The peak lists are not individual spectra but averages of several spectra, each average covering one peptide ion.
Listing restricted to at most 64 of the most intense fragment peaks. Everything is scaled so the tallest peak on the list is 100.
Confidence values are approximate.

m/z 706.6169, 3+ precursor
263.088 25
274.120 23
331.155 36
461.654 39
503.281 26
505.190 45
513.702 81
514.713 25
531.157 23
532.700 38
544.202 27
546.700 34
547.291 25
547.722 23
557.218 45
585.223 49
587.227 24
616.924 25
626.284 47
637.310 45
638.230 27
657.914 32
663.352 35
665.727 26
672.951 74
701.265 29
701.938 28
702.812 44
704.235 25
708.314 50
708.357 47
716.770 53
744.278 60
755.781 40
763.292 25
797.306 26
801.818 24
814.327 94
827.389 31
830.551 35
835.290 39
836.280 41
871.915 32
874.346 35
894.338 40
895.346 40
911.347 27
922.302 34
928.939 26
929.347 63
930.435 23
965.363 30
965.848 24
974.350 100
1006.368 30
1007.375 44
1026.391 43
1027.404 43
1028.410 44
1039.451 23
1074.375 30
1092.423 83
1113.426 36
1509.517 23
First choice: GLC[+57.0215]YNHEMSPDQTYC[+57.0215]DK
Estimated probability: 99%
PTMs: carbamidomethylation on C3 and carbamidomethylation on C15
Theoretical neutral mass: 2116.8289 Da
Intensity explained: 45%
Bond coverage: 10 of 16
Explained peaks:
y15^2 974.350
y6 814.327
b9 1092.423
y8^2 513.702
y7 929.347
b12^2 716.770
y4 585.223
y9^2 557.218
y8-NH3^2 505.190
y8 13C2 1028.410
y8 13C 1027.404
y8 1026.391
y12^2 755.781
y14^2 894.338
y9 1113.426
b7 874.346
b9^2 546.700
b9-H2O 1074.375
y15-H2O^2 965.363
int(YNHE) 544.202
y7-H2O 911.347
y6-NH3 797.306
y15-NH3^2 965.848
int(LC[+57.0215]) 274.120

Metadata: Sample source (organism): Zea mays. MS/MS fragmentation: CID.